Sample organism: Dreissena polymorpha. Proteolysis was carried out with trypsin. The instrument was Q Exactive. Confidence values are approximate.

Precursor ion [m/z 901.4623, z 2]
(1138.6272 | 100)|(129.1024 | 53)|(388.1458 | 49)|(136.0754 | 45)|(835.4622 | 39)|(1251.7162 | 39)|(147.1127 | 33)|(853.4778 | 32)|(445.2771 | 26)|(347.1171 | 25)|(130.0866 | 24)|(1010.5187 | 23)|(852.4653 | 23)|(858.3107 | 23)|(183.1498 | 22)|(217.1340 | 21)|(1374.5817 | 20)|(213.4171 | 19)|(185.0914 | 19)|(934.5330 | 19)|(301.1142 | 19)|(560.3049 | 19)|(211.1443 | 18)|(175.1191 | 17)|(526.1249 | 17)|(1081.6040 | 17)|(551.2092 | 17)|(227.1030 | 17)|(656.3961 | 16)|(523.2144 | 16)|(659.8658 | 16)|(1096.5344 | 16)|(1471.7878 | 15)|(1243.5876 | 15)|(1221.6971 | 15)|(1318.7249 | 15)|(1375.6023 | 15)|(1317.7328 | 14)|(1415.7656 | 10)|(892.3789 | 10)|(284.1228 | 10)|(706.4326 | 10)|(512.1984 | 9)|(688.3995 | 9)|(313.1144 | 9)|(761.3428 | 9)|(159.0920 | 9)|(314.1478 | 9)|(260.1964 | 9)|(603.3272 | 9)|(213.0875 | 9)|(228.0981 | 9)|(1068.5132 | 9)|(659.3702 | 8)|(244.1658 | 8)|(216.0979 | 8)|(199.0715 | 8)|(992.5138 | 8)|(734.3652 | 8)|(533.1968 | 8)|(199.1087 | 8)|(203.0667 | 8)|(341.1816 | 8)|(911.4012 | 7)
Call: DSQGYIGFVFKDGQIK
Confidence: 99%
Alternatives: none
Modifications: none; Monoisotopic mass: 1800.9046 Da; Cleavages seen: 13 of 15; Protein match: PDZ domain-containing protein (DPMN_083918, A0A9D3Y9V6); Position in protein: 204-219; Protein's organism: Dreissena polymorpha; Precursor neutral mass: 1800.910 Da; Order not fixed by the main ion series: D1-S2, G13-Q14
Fragment ions:
147.1127 y1
260.1964 y2
445.2771 y4
560.3049 y5
688.3995 y6
835.4622 y7
934.5330 y8
1081.6040 y9
1138.6272 y10
1251.7162 y11
1471.7878 y13
203.0667 b2
388.1458 b4
551.2092 b5
129.1024 y1-H2O
130.0866 y1-NH3
313.1144 b3-H2O
533.1968 b5-H2O
523.2144 a5
216.0979 internal SQ
301.1142 internal DGQ
136.0754 Imm-Y